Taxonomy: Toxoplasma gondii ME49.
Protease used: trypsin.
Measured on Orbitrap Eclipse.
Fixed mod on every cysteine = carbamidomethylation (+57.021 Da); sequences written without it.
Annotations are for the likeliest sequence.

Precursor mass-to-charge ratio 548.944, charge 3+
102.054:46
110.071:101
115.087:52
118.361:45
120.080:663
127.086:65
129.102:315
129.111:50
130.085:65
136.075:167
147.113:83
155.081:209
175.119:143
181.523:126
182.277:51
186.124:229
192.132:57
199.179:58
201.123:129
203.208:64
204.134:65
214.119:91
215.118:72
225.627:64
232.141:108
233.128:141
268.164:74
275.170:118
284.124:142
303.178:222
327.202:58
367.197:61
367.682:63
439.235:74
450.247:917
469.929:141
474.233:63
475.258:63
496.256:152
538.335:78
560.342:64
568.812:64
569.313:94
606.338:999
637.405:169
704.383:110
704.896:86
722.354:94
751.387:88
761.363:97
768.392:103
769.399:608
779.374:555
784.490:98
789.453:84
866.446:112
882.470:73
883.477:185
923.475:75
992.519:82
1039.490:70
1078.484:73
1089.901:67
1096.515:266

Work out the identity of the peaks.
imm(E) = 102.054, imm(F) = 120.080, imm(Y) = 136.075, y1+ = 175.119, b2+ = 186.124, y3++ = 225.627, y2+ = 303.178, y3+ = 450.247

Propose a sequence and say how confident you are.
* KGGIEEDFYRFQR 98%

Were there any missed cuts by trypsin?
It contains 2, located after K1 and R10.

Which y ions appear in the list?
y1, y2 and y3.

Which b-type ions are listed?
b2.

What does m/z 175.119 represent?
m/z 175.119 is labelled y1+, which refers to the last residue (R), charge 1+.